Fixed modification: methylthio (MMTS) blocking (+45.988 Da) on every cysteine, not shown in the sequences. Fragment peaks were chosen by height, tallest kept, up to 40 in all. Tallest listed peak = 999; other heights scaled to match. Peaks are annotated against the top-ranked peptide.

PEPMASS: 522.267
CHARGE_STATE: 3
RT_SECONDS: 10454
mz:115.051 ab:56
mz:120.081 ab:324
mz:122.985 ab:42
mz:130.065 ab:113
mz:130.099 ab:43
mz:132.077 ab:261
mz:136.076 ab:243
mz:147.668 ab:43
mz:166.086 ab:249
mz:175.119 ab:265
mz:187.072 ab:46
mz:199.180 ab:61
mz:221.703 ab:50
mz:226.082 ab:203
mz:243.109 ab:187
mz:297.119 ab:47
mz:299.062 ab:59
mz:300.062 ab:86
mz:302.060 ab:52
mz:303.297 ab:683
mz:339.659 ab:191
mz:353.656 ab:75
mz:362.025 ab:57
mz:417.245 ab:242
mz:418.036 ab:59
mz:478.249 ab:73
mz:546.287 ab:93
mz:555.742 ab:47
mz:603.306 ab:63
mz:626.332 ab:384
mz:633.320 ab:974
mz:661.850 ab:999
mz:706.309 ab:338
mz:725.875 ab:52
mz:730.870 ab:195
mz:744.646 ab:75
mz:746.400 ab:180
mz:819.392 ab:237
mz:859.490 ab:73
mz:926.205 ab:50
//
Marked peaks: y1 175.12, b2-NH3 226.08, b2 243.11, b3-NH3 297.12, y3 417.25, y4 546.29, y10++ 626.33, y5 633.32, y11++ 661.85, b6 706.31, y12++ 725.88, y6 746.40, b7 819.39, y7 859.49
Assignment: NQALQELISELER with a sodium ion in place of a proton (+21.982 Da) (unlocalised)
Est. probability: 90%
Protein match: E3 ubiquitin-protein ligase TRIM21 (Trim21, Q62191); Precursor neutral mass: 1563.779 Da

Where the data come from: The analysed material came from Mus musculus. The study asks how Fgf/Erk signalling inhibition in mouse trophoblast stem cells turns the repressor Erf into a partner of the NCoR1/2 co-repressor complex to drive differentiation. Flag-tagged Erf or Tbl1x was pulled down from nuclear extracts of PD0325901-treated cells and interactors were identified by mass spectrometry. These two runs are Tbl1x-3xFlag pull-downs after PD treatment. Sample conditions: strain: TSGFP trophoblast stem cell line; material: trophoblast stem cells; genotype: Tbl1x-3xFlag overexpression; treatment: PD0325901; dose: 3 µM; extract: anti-FLAG co-immunoprecipitation of nuclear extract, on-bead digest; method: Q Exactive HF. Digested with trypsin. The data were collected using HCD fragmentation.